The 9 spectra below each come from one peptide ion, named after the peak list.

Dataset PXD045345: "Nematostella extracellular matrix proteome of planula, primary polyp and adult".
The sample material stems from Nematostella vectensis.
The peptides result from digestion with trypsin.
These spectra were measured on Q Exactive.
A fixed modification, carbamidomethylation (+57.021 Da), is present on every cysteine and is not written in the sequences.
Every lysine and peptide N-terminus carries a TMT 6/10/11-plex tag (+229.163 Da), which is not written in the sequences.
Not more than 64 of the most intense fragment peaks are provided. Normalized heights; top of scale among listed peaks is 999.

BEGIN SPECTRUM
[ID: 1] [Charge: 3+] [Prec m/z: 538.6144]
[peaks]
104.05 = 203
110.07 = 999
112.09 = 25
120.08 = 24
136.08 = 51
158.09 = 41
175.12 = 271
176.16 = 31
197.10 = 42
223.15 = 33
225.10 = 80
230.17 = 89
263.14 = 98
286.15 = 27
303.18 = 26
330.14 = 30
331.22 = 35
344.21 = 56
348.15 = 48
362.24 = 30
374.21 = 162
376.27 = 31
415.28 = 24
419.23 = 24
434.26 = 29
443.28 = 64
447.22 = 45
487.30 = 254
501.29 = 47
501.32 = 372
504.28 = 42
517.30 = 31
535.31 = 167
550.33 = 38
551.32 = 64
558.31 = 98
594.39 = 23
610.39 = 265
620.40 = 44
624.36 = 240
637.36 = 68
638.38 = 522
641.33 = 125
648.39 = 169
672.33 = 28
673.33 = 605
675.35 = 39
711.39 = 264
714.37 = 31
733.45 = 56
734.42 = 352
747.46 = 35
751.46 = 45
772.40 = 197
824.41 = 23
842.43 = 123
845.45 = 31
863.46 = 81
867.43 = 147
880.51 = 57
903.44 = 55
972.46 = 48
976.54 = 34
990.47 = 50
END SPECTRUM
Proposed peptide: NVDDVMSHLAQR [0.99]
Peak assignments:
175.12  y1
303.18  y2
374.21  y3
487.30  y4
624.36  y5
711.39  y6
842.43  y7
344.21  b1
443.28  b2
558.31  b3
673.33  b4
772.40  b5
903.44  b6
990.47  b7
158.09  y1-NH3
286.15  y2-NH3
824.41  y7-H2O
972.46  b7-H2O
415.28  a2
197.10  int(SH-CO)
225.10  int(SH)
104.05  M immonium
110.07  H immonium
112.09  R-NH3 immonium
230.17  whole tag

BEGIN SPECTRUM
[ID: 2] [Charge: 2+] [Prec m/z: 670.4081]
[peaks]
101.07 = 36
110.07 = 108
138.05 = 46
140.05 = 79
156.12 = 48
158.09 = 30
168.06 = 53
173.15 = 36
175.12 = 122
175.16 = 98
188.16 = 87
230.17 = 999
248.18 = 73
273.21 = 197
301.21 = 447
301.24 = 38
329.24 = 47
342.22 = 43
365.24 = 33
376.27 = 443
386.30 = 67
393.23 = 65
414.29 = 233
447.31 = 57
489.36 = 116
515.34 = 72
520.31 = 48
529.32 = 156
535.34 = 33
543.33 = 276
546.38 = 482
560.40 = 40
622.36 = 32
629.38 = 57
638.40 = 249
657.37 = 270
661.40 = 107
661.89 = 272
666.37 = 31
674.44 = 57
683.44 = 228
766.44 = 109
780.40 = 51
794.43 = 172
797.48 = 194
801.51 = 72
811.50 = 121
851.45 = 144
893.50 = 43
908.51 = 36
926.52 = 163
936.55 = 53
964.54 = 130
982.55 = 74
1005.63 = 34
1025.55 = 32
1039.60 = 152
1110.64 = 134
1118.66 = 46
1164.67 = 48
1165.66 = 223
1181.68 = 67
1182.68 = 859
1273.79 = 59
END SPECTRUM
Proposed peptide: AIDHNLAK [0.99]
Peak assignments:
376.27  y1
447.31  y2
560.40  y3
674.44  y4
811.50  y5
926.52  y6
1039.60  y7
520.31  y7++
301.21  b1
414.29  b2
529.32  b3
666.37  b4
893.50  b6
964.54  b7
908.51  y6-H2O
273.21  a1
386.30  a2
936.55  a7
661.40  precursor-H2O++
661.89  precursor-NH3++
110.07  H immonium
230.17  whole tag

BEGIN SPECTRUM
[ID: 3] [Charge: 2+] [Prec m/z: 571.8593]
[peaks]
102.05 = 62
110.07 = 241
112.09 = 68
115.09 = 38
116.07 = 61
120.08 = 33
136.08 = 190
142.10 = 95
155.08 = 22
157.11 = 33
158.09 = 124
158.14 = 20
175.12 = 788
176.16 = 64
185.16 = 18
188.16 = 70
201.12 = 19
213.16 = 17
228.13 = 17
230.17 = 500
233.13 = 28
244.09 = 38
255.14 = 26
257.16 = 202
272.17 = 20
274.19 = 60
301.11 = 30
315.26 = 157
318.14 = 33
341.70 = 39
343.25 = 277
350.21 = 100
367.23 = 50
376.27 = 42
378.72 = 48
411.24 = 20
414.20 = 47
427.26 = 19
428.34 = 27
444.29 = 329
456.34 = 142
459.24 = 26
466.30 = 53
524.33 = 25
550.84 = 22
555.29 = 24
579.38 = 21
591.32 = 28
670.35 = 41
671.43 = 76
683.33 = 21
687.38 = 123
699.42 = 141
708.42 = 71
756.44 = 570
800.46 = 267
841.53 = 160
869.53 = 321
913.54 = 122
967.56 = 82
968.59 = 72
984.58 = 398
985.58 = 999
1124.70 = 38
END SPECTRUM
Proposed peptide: LINEGIVR [0.99]
Peak assignments:
175.12  y1
274.19  y2
444.29  y4
687.38  y6
800.46  y7
343.25  b1
456.34  b2
699.42  b4
756.44  b5
869.53  b6
968.59  b7
157.11  y1-H2O
158.09  y1-NH3
257.16  y2-NH3
427.26  y4-NH3
670.35  y6-NH3
315.26  a1
428.34  a2
671.43  a4
841.53  a6
185.16  int(IV-CO)
213.16  int(IV)
228.13  int(IN)
244.09  int(NE)
301.11  int(NEG)
414.20  int(INEG)
102.05  E immonium
112.09  R-NH3 immonium
230.17  whole tag

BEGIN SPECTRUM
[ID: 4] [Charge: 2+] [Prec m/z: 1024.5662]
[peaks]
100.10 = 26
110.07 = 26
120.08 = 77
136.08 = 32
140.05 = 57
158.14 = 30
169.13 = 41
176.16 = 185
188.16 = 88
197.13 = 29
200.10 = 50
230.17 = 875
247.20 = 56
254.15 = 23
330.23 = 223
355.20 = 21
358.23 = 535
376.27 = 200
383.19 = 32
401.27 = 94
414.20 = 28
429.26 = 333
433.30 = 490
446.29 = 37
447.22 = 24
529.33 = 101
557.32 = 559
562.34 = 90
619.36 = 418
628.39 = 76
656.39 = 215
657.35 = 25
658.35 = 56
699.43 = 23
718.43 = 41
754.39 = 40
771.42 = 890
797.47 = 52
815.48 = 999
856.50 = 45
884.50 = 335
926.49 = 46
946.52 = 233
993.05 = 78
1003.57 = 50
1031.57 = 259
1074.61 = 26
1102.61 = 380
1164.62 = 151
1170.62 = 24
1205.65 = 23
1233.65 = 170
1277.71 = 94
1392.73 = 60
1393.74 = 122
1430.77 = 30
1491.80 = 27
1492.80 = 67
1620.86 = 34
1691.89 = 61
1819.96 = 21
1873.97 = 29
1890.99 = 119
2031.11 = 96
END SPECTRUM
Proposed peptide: QAQVDIFAMPVGEGK [0.99]
Peak assignments:
376.27  y1
433.30  y2
562.34  y3
619.36  y4
718.43  y5
815.48  y6
946.52  y7
1164.62  y9
1277.71  y10
1392.73  y11
1491.80  y12
358.23  b1
429.26  b2
557.32  b3
656.39  b4
771.42  b5
884.50  b6
1031.57  b7
1102.61  b8
1233.65  b9
797.47  y6-H2O
754.39  b5-NH3
330.23  a1
401.27  a2
529.33  a3
628.39  a4
856.50  a6
1003.57  a7
1074.61  a8
1205.65  a9
169.13  int(PV-CO)
197.13  int(PV)
200.10  int(AQ)
254.15  int(PVG)
383.19  int(PVGE)
414.20  int(AQVD)
447.22  int(DIFA)
120.08  F immonium
230.17  whole tag

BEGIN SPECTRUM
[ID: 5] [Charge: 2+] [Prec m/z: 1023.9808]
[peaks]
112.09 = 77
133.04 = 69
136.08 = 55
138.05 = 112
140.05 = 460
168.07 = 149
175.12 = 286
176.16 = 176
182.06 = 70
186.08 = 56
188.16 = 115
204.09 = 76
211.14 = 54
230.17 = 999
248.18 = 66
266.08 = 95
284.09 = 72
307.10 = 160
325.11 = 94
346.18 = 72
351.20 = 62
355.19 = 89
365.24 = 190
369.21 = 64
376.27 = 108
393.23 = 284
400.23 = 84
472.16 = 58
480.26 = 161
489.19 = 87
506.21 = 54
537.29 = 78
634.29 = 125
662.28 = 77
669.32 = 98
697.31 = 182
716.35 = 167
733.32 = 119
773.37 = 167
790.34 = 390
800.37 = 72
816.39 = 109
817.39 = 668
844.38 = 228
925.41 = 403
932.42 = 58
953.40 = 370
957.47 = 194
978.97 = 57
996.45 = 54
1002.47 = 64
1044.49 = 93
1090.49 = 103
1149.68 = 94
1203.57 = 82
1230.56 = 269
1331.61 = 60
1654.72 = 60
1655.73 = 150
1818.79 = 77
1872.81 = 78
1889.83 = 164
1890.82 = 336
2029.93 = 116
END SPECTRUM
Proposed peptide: YSGCFISADTPICGNR [0.99]
Peak assignments:
175.12  y1
346.18  y3
506.21  y4
716.35  y6
817.39  y7
932.42  y8
1090.49  y10
1203.57  y11
1654.72  y15
393.23  b1
480.26  b2
537.29  b3
697.31  b4
844.38  b5
957.47  b6
1044.49  b7
1230.56  b9
1331.61  b10
489.19  y4-NH3
800.37  y7-NH3
365.24  a1
669.32  a4
816.39  a5
112.09  R-NH3 immonium
133.04  C(cam) immonium
136.08  Y immonium
230.17  whole tag

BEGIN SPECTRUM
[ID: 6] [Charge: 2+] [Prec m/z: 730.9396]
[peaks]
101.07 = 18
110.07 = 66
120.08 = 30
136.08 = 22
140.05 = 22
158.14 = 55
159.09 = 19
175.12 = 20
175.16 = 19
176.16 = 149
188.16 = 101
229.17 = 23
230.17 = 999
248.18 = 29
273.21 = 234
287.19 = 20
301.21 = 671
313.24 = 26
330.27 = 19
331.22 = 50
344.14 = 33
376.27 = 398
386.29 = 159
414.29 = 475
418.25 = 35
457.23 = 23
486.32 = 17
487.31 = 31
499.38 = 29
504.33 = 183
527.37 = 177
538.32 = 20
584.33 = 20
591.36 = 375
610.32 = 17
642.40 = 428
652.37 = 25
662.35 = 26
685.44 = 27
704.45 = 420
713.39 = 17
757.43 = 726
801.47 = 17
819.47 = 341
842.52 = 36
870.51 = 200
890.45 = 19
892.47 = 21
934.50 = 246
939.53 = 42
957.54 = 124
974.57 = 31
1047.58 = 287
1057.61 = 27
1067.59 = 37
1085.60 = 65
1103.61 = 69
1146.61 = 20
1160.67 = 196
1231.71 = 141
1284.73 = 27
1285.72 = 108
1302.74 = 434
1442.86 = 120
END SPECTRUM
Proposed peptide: AILDDISQK [0.99]
Peak assignments:
376.27  y1
504.33  y2
591.36  y3
704.45  y4
819.47  y5
934.50  y6
1047.58  y7
1160.67  y8
301.21  b1
414.29  b2
527.37  b3
642.40  b4
757.43  b5
870.51  b6
957.54  b7
1085.60  b8
486.32  y2-H2O
487.31  y2-NH3
801.47  y5-H2O
939.53  b7-H2O
1067.59  b8-H2O
273.21  a1
386.29  a2
499.38  a3
842.52  a6
1057.61  a8
344.14  int(LDD)
457.23  int(ILDD)
101.07  Q immonium
230.17  whole tag

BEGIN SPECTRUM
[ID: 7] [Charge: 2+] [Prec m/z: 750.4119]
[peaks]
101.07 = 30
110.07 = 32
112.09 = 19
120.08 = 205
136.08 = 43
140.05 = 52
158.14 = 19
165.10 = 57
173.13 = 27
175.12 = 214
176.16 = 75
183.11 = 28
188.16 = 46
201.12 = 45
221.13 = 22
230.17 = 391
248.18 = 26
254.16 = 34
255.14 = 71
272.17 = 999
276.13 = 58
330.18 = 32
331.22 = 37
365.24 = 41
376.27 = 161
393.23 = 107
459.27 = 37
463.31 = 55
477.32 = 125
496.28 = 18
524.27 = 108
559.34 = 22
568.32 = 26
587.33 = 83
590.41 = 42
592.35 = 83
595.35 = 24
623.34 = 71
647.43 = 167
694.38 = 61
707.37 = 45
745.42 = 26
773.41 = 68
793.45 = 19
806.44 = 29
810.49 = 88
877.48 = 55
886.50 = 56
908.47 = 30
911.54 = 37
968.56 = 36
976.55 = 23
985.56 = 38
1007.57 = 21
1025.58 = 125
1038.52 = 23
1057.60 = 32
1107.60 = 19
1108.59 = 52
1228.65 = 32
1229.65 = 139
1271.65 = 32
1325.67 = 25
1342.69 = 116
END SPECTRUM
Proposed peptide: YMVAVDESK [0.99]
Peak assignments:
376.27  y1
463.31  y2
592.35  y3
707.37  y4
806.44  y5
877.48  y6
976.55  y7
1107.60  y8
393.23  b1
524.27  b2
623.34  b3
694.38  b4
793.45  b5
908.47  b6
365.24  a1
496.28  a2
595.35  a3
136.08  Y immonium
230.17  whole tag

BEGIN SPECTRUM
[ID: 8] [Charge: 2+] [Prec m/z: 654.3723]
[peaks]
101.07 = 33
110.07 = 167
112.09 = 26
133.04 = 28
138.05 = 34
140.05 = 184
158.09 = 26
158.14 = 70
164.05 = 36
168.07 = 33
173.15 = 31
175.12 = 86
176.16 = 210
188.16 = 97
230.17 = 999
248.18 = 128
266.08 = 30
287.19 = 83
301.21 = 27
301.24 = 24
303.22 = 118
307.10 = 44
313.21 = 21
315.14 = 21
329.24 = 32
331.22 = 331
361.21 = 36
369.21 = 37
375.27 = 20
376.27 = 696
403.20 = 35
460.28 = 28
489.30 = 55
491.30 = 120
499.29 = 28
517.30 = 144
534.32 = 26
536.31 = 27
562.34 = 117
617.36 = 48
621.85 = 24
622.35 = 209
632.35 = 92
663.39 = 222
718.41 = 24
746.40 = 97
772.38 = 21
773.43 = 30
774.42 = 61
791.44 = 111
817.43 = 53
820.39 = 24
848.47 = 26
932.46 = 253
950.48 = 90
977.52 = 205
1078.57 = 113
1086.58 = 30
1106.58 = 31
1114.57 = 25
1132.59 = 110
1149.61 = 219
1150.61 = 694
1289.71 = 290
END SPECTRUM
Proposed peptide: TWQTADK [0.99]
Peak assignments:
376.27  y1
491.30  y2
562.34  y3
663.39  y4
791.44  y5
977.52  y6
331.22  b1
517.30  b2
746.40  b4
817.43  b5
932.46  b6
773.43  y5-H2O
774.42  y5-NH3
499.29  b2-H2O
303.22  a1
489.30  a2
617.36  a3
718.41  a4
101.07  Q immonium
230.17  whole tag

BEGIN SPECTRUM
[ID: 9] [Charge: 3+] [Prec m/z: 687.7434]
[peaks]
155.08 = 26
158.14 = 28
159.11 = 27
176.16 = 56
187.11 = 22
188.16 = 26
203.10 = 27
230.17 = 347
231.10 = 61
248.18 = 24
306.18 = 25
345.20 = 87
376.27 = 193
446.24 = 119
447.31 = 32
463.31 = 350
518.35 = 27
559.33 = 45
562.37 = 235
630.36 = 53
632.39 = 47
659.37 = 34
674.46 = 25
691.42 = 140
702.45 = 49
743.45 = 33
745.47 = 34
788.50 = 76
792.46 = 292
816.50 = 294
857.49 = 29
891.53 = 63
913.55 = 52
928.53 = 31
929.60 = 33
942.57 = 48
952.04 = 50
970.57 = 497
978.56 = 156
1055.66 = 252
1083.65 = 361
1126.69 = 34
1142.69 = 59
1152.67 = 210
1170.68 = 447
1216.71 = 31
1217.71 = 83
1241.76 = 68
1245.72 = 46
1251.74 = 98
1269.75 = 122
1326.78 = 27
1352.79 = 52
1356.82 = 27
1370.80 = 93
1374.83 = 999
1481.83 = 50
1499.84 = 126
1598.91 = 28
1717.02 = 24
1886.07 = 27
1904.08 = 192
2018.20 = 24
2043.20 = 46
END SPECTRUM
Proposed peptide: DKNPGISVTEVSK [0.99]
Peak assignments:
376.27  y1
463.31  y2
562.37  y3
691.42  y4
792.46  y5
891.53  y6
978.56  y7
1245.72  y10
1717.02  y12
345.20  b1
702.45  b2
816.50  b3
913.55  b4
970.57  b5
1083.65  b6
1170.68  b7
1269.75  b8
1370.80  b9
1499.84  b10
1598.91  b11
1152.67  b7-H2O
1251.74  b8-H2O
1352.79  b9-H2O
1481.83  b10-H2O
674.46  a2
788.50  a3
942.57  a5
1055.66  a6
1142.69  a7
1241.76  a8
155.08  int(PG)
159.11  int(SV-CO)
187.11  int(SV)
203.10  int(TE-CO)
231.10  int(TE)
230.17  whole tag